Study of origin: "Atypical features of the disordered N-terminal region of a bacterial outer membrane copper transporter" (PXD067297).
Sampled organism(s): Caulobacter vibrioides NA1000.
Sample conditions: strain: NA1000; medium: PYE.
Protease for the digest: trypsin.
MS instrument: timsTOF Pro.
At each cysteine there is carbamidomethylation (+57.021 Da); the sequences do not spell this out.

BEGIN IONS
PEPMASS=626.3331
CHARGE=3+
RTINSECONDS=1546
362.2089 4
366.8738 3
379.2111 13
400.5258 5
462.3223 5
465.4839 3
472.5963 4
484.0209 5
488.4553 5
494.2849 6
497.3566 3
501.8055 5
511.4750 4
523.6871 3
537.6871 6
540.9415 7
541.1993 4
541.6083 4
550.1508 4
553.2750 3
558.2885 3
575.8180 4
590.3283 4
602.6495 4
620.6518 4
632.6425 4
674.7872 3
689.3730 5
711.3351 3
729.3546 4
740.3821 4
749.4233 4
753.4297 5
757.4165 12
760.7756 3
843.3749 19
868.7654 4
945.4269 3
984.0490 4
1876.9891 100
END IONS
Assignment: ANWKLDYTKPLANQSK
Probability: 0.90
Other candidates: nothing close
Mods: none
Chemical formula: C85H133N23O25
Theoretical neutral mass: 1875.9843 Da
Precursor error: -3.6 ppm
Intensity explained: 52%
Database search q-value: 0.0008
Protein match: TonB-dependent receptor (CCNA_00858, A0A0H3C6P3)
Residues: 367-382
Residues whose order the peaks leave open: A1-W3, L5-K9, P10-N13, Q14-K16
Peaks accounted for:
1876.9891: prec
379.2111: y7^2
757.4165: y7
753.4297: y13^2
689.3730: y12^2
362.2089: y3
740.3821: y7-NH3
620.6518: prec-NH3^3
711.3351: b6-NH3